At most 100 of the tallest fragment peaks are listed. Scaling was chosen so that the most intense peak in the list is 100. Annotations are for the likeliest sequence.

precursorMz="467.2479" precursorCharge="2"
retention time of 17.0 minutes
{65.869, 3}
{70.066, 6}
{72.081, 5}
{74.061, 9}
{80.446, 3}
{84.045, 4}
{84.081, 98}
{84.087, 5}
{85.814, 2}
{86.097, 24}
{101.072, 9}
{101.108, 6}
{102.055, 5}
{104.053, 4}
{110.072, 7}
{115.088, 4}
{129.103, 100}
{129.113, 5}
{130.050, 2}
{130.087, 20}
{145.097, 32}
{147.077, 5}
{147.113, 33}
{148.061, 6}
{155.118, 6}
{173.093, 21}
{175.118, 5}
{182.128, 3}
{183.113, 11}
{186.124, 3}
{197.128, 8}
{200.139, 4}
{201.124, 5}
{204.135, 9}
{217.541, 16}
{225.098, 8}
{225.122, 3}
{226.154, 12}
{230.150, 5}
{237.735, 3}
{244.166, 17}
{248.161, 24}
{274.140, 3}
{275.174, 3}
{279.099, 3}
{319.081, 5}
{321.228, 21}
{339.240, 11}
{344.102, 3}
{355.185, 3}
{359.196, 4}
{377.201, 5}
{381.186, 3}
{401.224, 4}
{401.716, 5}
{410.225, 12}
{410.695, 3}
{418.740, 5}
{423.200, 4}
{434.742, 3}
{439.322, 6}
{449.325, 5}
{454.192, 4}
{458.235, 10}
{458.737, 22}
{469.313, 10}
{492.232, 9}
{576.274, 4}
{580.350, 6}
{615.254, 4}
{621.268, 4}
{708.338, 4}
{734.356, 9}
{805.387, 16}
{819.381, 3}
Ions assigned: 147.113 is y1 +K | 248.161 is y2 +T | 377.201 is y3 +E | 492.232 is y4 +D | 621.268 is y5 +E | 734.356 is y6 +L | 805.387 is y7 +A | 200.139 is b2 +KA | 129.103 is y1-H2O | 130.087 is y1-NH3 | 230.150 is y2-H2O | 359.196 is y3-H2O | 182.128 is b2-H2O | 183.113 is b2-NH3 | 101.108 is a1 | 458.235 is precursor-H2O^2 | 458.737 is precursor-NH3^2 | 74.061 is imm(T) | 84.045 is imm(E-H2O) | 84.081 is imm(K-NH3) | 86.097 is imm(L/I) | 102.055 is imm(E)
Call: KALEDETK
How sure: 0.99
Theoretical neutral mass: 932.4815 Da
Mass error: -0.2 ppm
Matched intensity: 55%
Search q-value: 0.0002
Measured neutral mass: 932.481 Da
Order not shown by the fragments: none

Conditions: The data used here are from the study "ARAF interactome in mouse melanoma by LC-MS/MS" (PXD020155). The sample was prepared from Mus musculus. Conditions of this sample: strain: NRAS-mutated mouse melanoma cells; material: cultured melanoma cells; medium: HAM F-12 with 10% fetal bovine serum; extract: anti-ARAF immunoprecipitation, on-bead tryptic digest. The peptides result from digestion with trypsin. Spectra were acquired by HCD fragmentation; the instrument was Q Exactive HF-X.